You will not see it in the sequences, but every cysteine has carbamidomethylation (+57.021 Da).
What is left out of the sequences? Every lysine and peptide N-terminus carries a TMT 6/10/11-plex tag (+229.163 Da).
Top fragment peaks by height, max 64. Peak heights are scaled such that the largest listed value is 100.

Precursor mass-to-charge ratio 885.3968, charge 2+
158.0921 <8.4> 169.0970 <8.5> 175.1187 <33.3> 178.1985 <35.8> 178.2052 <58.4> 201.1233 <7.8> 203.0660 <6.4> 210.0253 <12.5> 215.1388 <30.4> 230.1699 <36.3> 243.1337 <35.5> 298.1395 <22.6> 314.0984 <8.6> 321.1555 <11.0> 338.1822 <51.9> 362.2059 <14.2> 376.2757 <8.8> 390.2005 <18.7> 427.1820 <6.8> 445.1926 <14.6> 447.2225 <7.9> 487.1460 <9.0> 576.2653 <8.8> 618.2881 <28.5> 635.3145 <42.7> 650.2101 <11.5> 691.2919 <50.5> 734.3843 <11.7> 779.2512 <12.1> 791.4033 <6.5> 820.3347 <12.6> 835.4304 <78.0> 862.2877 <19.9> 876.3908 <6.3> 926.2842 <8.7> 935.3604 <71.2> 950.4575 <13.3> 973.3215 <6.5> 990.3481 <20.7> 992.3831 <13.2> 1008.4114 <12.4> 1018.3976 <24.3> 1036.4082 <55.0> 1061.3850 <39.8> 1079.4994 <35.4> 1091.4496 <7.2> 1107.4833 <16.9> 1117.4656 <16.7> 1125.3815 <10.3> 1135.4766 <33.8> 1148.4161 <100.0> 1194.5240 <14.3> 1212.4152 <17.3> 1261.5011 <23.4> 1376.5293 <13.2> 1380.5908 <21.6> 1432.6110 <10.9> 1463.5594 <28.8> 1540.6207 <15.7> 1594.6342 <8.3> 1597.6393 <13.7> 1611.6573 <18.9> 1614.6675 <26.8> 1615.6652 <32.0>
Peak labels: {"175.1187": "y1", "338.1822": "y2", "635.3145": "y5", "734.3843": "y6", "835.4304": "y7", "950.4575": "y8", "1079.4994": "y9", "1194.5240": "y10", "1380.5908": "y12", "390.2005": "b1", "447.2225": "b2", "576.2653": "b3", "691.2919": "b4", "820.3347": "b5", "935.3604": "b6", "1036.4082": "b7", "1135.4766": "b8", "1432.6110": "b11", "158.0921": "y1-NH3", "321.1555": "y2-NH3", "618.2881": "y5-NH3", "1018.3976": "b7-H2O", "1117.4656": "b8-H2O", "362.2059": "a1", "1008.4114": "a7", "1107.4833": "a8", "876.3908": "precursor-H2O²⁺", "169.0970": "int. PA", "201.1233": "int. TV", "298.1395": "int. PAE", "445.1926": "int. EDTV", "230.1699": "tag ion"}
Candidate: CGEDEDTVPAEYR
ID confidence: confident
Elemental formula: C70[13C]4H113N18[15N]O29S; Calculated mass: 1768.7777 Da; Precursor error: +0.8 ppm; Bonds covered: 10 of 12; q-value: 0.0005; Organism: Mus musculus; Measured neutral mass: 1768.779 Da

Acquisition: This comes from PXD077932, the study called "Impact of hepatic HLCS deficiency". The sample was taken from Mus musculus. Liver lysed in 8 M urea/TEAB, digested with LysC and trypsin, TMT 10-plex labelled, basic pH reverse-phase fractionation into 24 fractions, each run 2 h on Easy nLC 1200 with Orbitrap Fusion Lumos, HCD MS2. Sample conditions: run type: fraction series; material: liver; genotype: Hlcs floxed; time: 24 h fasted; tmt mix: eGFP-injected control and iCre-injected Hlcs liver knockout; fraction: 22. Digestion of the proteins employed trypsin. These are HCD spectra acquired on Orbitrap Fusion Lumos.